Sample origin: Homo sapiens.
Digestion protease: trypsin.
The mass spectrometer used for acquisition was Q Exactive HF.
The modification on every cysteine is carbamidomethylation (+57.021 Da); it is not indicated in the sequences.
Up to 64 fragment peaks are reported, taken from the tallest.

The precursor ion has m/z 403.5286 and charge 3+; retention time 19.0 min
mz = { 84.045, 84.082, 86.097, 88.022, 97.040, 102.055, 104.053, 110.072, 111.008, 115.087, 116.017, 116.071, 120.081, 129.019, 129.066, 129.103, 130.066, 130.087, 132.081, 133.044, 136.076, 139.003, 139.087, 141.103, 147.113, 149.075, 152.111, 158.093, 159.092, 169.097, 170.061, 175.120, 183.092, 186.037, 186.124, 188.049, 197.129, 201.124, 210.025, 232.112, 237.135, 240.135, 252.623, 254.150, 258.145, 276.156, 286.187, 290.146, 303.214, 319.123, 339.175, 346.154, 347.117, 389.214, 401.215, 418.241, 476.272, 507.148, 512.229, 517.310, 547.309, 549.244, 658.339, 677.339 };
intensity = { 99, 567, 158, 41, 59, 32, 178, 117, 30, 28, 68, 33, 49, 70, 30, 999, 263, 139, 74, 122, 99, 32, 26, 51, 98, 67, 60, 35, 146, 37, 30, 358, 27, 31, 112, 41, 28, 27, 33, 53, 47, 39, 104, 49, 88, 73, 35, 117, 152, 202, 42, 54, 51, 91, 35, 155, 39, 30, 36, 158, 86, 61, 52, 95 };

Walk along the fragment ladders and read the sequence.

The precursor appears at m/z 403.5286 with charge 3+; its neutral mass is 1207.564 Da.

y ions read from the C-terminal end; the starting point is water plus a proton (19.018):
y1 147.113: +128.095 = K
y2 303.214: +156.101 = R
y3 418.241: +115.027 = D
y4 517.310: +99.069 = V
y5 677.339: +160.029 = C(+57.02)
Final y -> MH+: 531.23 = residues left unassigned

b ladder as read from the N-terminus, with a proton (1.007) as the base:
b2 186.124: +185.117 = perhaps G + K (order unknown)
b3 346.154: +160.030 = C(+57.02)

The complement of y 677.339 lies 186.09 from b 346.154: W

Together the steps give <gap 185.117>CWCVDRK, with each open stretch written as its mass.

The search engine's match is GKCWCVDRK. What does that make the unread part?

GK accounts for the 185.117 gap (calc. 185.116).
Its calculated mass is 1207.559 Da, and the precursor gives 1207.564.

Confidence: 99%
Annotated peaks: 147.113 y1, 303.214 y2, 152.111 y2²⁺, 418.241 y3, 517.310 y4, 677.339 y5, 339.175 y5²⁺, 512.229 y7²⁺, 186.124 b2, 346.154 b3, 129.103 y1-H2O, 130.087 y1-NH3, 286.187 y2-NH3, 401.215 y3-NH3, 169.097 b2-NH3, 507.148 int(CWC), 84.082 imm. K-NH3, 133.044 imm. C(cam), 159.092 imm. W